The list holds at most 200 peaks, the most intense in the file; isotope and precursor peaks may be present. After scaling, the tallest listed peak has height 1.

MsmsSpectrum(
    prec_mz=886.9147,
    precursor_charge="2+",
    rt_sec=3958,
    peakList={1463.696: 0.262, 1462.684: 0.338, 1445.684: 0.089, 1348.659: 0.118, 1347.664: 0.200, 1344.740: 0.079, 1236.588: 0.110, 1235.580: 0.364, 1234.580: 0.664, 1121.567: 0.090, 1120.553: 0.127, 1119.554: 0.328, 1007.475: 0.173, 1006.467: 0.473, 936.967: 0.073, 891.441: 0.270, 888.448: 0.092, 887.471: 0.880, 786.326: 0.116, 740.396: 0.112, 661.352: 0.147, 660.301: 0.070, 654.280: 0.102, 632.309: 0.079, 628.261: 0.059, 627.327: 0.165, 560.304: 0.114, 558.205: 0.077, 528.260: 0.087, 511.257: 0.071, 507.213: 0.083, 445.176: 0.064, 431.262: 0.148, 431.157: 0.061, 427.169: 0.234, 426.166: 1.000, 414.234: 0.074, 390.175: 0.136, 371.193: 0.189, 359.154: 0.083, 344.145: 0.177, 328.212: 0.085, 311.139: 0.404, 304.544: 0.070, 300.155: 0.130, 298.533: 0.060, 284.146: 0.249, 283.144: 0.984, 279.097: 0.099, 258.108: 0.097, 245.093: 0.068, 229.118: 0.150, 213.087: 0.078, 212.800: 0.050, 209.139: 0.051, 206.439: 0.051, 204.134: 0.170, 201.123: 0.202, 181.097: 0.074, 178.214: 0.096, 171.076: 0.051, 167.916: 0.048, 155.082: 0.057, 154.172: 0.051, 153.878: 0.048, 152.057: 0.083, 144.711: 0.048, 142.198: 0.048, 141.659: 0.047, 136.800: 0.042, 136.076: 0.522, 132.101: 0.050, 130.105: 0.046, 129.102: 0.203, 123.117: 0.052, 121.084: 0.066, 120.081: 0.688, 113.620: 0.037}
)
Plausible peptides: {"FYDIDLDTETEQVKG": "99%"}
Modified residues: none | Formula: C78H117N17O30 | Calculated monoisotopic mass: 1771.8152 Da | Intensity explained: 68% | Backbone bonds with an ion: 10 of 14 | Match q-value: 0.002
Peak identities:
y2 204.134
y4 431.262
y5 560.304
y6 661.352
y8 891.441
y9 1006.467
y10 1119.554
y11 1234.580
y12 1347.664
y13 1462.684
b2 311.139
b3 426.166
b5 654.280
y4-NH3 414.234
a2 283.144
int(DI-CO) 201.123
int(DI) 229.118
int(EQ) 258.108
int(YD) 279.097
int(DID) 344.145
int(TEQ) 359.154
int(YDID) 507.213
imm. F 120.081
imm. Y 136.076
imm. F+i 121.084
a2+i 284.146
b3+i 427.169
y9+i 1007.475
y10+i 1120.553
y11+i 1235.580
y11+2i 1236.588
y12+i 1348.659
y13+i 1463.696

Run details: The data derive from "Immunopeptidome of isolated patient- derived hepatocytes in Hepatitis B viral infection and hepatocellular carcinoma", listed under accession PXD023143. This one is from Homo sapiens. The sample: extract: HLA-I bound peptides (immunoprecipitation). Undigested sample; no protease applied. Setup: Orbitrap Fusion Lumos, HCD.